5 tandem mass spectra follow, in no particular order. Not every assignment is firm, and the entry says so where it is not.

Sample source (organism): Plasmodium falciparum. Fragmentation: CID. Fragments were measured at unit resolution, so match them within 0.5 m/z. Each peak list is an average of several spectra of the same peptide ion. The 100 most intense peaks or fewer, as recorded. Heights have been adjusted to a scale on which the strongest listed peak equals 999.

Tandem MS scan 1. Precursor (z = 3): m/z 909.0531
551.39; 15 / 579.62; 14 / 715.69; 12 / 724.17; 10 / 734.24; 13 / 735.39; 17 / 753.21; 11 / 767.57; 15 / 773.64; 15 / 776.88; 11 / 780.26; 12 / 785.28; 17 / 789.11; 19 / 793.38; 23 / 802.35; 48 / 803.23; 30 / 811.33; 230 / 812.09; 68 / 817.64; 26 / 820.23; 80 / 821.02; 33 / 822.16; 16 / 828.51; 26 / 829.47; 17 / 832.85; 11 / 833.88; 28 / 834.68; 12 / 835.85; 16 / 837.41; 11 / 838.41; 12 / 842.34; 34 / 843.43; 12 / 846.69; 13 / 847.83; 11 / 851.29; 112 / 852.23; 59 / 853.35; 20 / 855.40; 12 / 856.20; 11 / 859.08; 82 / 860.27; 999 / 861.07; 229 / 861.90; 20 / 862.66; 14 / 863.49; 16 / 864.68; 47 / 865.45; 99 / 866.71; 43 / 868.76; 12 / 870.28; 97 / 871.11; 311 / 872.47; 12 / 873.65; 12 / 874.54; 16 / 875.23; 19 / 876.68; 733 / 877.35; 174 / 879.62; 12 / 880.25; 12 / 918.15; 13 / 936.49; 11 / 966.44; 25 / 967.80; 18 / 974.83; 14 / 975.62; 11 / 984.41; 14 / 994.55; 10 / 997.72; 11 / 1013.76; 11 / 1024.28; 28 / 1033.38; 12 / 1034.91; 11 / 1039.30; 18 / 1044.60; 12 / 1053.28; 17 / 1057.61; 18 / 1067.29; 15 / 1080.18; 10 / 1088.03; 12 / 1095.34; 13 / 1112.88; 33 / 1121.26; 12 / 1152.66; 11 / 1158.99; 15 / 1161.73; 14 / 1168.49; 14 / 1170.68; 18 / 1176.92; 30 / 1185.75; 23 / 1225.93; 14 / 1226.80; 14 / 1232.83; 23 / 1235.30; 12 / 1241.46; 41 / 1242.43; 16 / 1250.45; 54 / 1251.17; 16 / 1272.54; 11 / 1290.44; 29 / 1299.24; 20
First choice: KEEYENIHNSSNSTMS[+79.9663]NEFKEK
Probability: 0.45
Next best: KEEYENIHNSSNS[+79.9663]TMSNEFKEK, 0.15; KEEYENIHNSS[+79.9663]NSTMSNEFKEK, 0.10; KEEYENIHNS[+79.9663]SNSTMSNEFKEK, 0.10
The fragments leave the site open.
Fragment ions (first sequence):
b6	793.38
p-H3PO4^3+	876.68
b16^2+	966.44
y17^2+	1024.28
y20-H3PO4^2+	1185.75

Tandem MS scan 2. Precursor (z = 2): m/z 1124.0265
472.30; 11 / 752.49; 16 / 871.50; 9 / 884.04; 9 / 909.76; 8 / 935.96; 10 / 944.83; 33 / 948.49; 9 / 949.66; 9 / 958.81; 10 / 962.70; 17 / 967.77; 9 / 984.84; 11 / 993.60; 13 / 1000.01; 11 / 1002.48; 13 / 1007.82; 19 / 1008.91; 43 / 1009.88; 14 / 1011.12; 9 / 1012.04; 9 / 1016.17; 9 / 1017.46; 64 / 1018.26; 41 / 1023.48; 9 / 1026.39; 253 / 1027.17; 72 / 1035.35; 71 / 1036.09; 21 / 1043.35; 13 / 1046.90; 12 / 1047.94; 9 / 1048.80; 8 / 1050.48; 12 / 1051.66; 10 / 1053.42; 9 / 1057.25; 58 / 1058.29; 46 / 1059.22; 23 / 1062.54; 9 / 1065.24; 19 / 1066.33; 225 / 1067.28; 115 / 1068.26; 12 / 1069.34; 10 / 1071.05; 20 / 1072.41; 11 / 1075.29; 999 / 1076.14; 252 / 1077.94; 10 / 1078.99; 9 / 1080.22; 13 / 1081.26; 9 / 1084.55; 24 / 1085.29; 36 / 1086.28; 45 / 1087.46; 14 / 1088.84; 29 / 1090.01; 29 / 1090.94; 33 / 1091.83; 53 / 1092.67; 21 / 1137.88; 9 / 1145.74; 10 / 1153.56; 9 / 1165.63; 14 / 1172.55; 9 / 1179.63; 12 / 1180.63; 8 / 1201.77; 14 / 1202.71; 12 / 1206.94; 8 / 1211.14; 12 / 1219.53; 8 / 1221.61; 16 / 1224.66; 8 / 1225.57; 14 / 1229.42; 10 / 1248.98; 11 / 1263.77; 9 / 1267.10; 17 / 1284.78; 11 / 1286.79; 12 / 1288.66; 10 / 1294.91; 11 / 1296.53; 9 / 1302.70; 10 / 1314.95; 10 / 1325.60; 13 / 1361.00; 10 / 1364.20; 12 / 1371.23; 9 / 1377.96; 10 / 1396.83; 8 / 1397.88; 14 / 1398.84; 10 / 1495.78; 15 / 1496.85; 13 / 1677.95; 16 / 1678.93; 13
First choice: FNDILLNENKT[+79.9663]LS[+79.9663]LTHSK
Probability: 0.60
Next best: FNDILLNENKT[+79.9663]LSLTHS[+79.9663]K, 0.10; FNDILLNENKTLS[+79.9663]LTHS[+79.9663]K, 0.10; FNDILLNENKT[+79.9663]LSLT[+79.9663]HSK, 0.10
The fragments leave the site open.
Fragment ions (first sequence):
y16-H3PO4^2+	944.83
p-H3PO4^2+	1075.29

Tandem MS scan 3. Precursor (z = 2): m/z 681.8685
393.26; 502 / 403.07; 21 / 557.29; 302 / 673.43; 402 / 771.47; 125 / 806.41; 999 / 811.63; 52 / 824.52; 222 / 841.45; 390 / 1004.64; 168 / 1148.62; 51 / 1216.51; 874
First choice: AISSVVNVAEM[+15.9949]VK
Probability: 0.90
Formula: C58H103N15O20S
Matched intensity: 84%
Source protein: DNA/RNA-binding protein ALBA2 (ALBA2, Q8IDN4)
Fragment ions:
y3	393.26
b6	557.29
y7	806.41
b9-NH3	824.52
b9	841.45
y9	1004.64
b12	1216.51

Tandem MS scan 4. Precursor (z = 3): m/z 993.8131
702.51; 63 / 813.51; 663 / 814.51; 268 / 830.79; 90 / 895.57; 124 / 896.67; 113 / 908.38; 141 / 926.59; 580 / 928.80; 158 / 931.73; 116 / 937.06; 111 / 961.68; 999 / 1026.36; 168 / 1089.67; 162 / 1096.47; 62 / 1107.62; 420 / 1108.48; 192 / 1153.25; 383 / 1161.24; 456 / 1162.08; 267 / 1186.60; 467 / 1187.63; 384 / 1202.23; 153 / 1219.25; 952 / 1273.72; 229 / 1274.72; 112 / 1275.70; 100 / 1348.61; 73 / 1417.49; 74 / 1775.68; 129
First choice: IVNSDTHNIINGS[+79.9663]FNSPYIGNVPLGEK
Probability: 0.40
Next best: IVNSDTHNIINGSFNS[+79.9663]PYIGNVPLGEK, 0.25; IVNS[+79.9663]DTHNIINGSFNSPYIGNVPLGEK, 0.15; IVNSDT[+79.9663]HNIINGSFNSPYIGNVPLGEK, 0.05
The fragments leave the site open.
Fragment ions (first sequence):
y8	813.51
y8 isotope	814.51
y9	926.59
y17^2+ or b17-H2O^2+	937.06
y10	1089.67
b10	1107.62
b10 isotope	1108.48
y11	1186.60
y11 isotope	1187.63
b22^2+	1219.25
y12	1273.72
y12 isotope	1274.72
b26^2+	1417.49

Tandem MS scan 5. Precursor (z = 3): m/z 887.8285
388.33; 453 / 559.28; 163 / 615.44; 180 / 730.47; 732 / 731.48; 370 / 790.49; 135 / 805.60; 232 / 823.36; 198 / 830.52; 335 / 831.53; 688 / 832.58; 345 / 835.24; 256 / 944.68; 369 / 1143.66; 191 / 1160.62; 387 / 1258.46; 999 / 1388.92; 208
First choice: YAAVDKNSSILLILTDLTDQVIQK
Probability: 0.90
Formula: C119H201N29O39
Matched intensity: 79%
Fragment ions:
y3	388.33
y5	615.44
y6	730.47
y6 isotope	731.48
y7	831.53
y7 isotope	832.58
y8	944.68
y10-NH3	1143.66
y10	1160.62
b23^2+	1258.46
b13	1388.92